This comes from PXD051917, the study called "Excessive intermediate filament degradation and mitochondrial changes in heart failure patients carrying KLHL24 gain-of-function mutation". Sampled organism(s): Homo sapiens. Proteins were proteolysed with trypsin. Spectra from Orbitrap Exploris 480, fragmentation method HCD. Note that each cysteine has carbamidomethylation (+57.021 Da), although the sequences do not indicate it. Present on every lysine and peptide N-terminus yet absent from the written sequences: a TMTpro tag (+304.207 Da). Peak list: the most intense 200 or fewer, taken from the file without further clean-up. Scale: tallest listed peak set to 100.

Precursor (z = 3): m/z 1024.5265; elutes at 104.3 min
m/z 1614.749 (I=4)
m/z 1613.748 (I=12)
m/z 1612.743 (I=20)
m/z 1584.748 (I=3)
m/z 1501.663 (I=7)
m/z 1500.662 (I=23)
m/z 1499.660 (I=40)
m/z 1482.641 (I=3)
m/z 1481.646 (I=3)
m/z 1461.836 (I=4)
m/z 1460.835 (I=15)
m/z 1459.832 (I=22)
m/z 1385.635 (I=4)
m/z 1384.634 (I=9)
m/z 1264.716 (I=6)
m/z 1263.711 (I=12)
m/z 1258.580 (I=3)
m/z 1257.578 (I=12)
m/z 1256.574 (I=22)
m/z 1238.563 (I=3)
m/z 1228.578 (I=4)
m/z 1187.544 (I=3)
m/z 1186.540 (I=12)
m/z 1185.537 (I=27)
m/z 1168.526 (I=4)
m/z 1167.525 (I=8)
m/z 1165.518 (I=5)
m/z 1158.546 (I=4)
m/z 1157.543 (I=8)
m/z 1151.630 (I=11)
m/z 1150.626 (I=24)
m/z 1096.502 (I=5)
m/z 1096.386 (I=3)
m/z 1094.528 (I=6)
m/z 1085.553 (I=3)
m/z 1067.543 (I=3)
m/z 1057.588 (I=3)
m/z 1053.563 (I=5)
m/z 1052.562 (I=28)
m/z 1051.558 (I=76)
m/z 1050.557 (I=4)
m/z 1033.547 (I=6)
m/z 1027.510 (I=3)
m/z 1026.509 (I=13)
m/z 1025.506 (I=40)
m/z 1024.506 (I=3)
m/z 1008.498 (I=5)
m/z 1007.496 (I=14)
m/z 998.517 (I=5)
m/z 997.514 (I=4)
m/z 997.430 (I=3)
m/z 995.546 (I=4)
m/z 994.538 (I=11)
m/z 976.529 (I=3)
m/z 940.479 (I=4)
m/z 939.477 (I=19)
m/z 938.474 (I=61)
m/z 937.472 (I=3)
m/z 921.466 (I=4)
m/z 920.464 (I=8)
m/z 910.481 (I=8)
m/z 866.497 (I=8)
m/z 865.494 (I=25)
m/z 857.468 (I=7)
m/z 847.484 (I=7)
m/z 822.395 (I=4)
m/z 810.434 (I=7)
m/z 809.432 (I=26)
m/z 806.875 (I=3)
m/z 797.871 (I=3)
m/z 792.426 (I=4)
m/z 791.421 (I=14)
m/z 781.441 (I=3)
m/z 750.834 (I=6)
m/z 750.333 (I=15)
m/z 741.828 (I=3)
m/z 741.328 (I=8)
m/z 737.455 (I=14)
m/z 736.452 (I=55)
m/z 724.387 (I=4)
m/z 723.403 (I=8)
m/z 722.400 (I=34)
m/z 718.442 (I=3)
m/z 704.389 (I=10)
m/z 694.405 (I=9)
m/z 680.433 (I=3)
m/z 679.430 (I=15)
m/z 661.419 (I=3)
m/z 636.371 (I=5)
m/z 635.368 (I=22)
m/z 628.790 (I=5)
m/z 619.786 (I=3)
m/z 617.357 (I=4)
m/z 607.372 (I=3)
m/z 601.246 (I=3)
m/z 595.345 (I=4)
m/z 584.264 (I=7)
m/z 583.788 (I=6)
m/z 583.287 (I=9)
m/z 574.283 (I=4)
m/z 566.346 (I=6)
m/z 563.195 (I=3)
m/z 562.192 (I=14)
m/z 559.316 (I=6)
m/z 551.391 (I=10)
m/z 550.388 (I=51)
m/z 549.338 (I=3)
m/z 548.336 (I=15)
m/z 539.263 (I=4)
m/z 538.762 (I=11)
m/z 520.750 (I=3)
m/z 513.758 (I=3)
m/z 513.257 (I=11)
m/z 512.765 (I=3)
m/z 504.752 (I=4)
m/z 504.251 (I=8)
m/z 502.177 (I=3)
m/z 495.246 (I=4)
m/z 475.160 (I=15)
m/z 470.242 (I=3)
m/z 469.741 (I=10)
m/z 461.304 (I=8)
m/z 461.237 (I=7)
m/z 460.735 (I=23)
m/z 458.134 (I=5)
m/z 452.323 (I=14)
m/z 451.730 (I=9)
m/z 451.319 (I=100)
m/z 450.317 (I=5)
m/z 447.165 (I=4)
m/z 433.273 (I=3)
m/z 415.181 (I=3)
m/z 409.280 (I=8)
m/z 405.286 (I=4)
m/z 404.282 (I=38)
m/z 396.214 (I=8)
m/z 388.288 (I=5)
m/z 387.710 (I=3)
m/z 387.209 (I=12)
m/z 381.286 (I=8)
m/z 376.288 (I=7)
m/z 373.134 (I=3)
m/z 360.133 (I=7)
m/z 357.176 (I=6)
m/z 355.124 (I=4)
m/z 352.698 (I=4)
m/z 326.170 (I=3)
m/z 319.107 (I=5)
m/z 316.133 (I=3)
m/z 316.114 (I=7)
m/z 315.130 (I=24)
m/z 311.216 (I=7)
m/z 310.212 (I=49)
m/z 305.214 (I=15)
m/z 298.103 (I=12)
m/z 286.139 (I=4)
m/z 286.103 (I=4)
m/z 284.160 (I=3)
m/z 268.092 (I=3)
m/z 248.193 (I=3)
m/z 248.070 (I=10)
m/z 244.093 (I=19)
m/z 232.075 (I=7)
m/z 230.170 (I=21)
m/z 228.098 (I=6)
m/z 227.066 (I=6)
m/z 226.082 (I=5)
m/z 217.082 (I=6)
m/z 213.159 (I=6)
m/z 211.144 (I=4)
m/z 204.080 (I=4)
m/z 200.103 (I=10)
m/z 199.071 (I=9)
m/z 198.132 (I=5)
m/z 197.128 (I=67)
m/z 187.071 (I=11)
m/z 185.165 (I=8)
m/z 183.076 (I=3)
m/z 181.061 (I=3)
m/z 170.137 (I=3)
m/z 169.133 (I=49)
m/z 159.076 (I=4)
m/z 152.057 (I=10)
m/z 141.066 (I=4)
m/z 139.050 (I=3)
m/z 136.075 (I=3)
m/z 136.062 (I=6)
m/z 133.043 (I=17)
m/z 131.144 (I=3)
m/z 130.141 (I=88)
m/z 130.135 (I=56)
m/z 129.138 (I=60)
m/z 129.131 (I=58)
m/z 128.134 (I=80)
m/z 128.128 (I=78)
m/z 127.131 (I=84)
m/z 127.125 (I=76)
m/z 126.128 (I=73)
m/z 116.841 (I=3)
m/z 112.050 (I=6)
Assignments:
451.319: y1 +K
550.388: y2 +V
679.430: y3 +E
736.452: y4 +G
865.494: y5 +E
994.538: y6 +E
1051.558: y7 +G
1150.626: y8 +V
1263.711: y9 +L
1459.832: y11 +PV
404.282: b1 +V
461.304: b2 +G
548.336: b3 +S
635.368: b4 +S
722.400: b5 +S
809.432: b6 +S
938.474: b7 +E
1185.537: b9 +SC
1256.574: b10 +A
1384.634: b11 +Q
1499.660: b12 +D
1612.743: b13 +L
661.419: y3-H2O
718.442: y4-H2O
847.484: y5-H2O
976.529: y6-H2O
1033.547: y7-H2O
617.357: b4-H2O
704.389: b5-H2O
791.421: b6-H2O
920.464: b7-H2O
1007.496: b8-H2O
1167.525: b9-H2O
1238.563: b10-H2O
1481.646: b12-H2O
376.288: a1
607.372: a4
694.405: a5
781.441: a6
910.481: a7
1157.543: a9
1228.578: a10
1584.748: a13
159.076: int GE-CO
169.133: int PV-CO
185.165: int VL-CO
187.071: int GE
197.128: int PV
199.071: int SE-H2O
200.103: int AQ
204.080: int CA-CO
211.144: int LP
213.159: int VL
217.082: int SE
232.075: int CA
244.093: int QD
248.070: int SC
286.139: int VGE
298.103: int GEE-H2O
310.212: int LPV
315.130: int AQD
316.114: int GEE
319.107: int SCA
326.170: int DLP
357.176: int QDL
360.133: int CAQ
373.134: int GEEG
409.280: int PVLV
415.181: int VGEE
447.165: int SCAQ
475.160: int CAQD
595.345: int PVLVGE
133.043: Imm-C(cam)
305.214: tag ion
126.128: reporter ion
127.125: reporter ion
127.131: reporter ion
128.128: reporter ion
128.134: reporter ion
129.131: reporter ion
129.138: reporter ion
130.135: reporter ion
130.141: reporter ion
131.144: reporter ion
170.137: int PV-CO iso1
198.132: int PV iso1
311.216: int LPV iso1
316.133: int AQD iso1
405.286: b1 iso1
452.323: y1 iso1
549.338: b3 iso1
551.391: y2 iso1
636.371: b4 iso1
680.433: y3 iso1
723.403: b5 iso1
737.455: y4 iso1
792.426: b6-H2O iso1
810.434: b6 iso1
866.497: y5 iso1
921.466: b7-H2O iso1
939.477: b7 iso1
940.479: b7 iso2
995.546: y6 iso1
1008.498: b8-H2O iso1
1052.562: y7 iso1
1053.563: y7 iso2
1151.630: y8 iso1
1158.546: a9 iso1
1168.526: b9-H2O iso1
1186.540: b9 iso1
1187.544: b9 iso2
1257.578: b10 iso1
1258.580: b10 iso2
1264.716: y9 iso1
1385.635: b11 iso1
1460.835: y11 iso1
1461.836: y11 iso2
1482.641: b12-H2O iso1
1500.662: b12 iso1
1501.663: b12 iso2
1613.748: b13 iso1
1614.749: b13 iso2
Plausible peptides:
1) VGSSSSESCAQDLPVLVGEEGEVK: very strong, 99%
Modified residues: only the fixed ones
Chemical formula: C117[13C]14H217N29[15N]4O48S
Cleavages seen: 21 of 23
From protein: Protein SCAF11 (SCAF11, Q99590)
Protein positions: 470-493
Species: Homo sapiens
Neutral mass: 3070.558 Da
Order taken from the database: S8-C9, P14-V15